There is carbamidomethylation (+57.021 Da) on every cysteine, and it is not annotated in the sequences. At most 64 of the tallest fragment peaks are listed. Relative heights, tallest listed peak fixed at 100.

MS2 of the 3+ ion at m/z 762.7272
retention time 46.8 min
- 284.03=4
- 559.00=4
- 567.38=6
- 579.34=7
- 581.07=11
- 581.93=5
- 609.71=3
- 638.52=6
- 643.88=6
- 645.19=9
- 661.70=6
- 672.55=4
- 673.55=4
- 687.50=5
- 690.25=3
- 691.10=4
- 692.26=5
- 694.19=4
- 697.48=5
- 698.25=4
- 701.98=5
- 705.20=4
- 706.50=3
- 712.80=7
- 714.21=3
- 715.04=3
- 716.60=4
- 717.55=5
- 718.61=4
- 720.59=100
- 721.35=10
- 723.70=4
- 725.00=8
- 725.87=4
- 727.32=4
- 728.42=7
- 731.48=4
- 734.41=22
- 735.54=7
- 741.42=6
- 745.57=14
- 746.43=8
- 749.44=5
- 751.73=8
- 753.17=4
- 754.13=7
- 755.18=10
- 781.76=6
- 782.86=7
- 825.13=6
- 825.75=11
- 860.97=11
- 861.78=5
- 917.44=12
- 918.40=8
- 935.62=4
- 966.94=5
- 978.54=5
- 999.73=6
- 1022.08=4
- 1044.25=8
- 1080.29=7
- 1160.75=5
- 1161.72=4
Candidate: GAPEVIASLCKPETVPVDFEK
Estimated confidence: 99%
Mods: only the fixed ones; Molecular formula: C102H164N24O33S; Monoisotopic mass: 2285.1613 Da; Precursor mass error: -0.7 ppm; Cleavages seen: 6 of 20; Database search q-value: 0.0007; Measured neutral mass: 2285.160 Da
Peaks accounted for:
| m/z | ion |
|---|---|
| 734.41 | y6 |
| 581.07 | y10^2+ |
| 645.19 | y11^2+ |
| 725.00 | y12^2+ |
| 567.38 | b6 |
| 825.75 | b16^2+ |
| 917.44 | y8-NH3 or y16^2+ |
| 735.54 | y6 isotope |

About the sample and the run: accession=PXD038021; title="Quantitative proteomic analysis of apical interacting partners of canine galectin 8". Species sampled: Canis lupus familiaris. Recorded for this sample: treatment: GST-galectin 8 pull-down; extract: apical biotinylation and two-step affinity purification. Protease: trypsin. MS2 spectra: CID, acquired on LTQ Orbitrap Elite. Fragment m/z values are accurate only to about 0.5.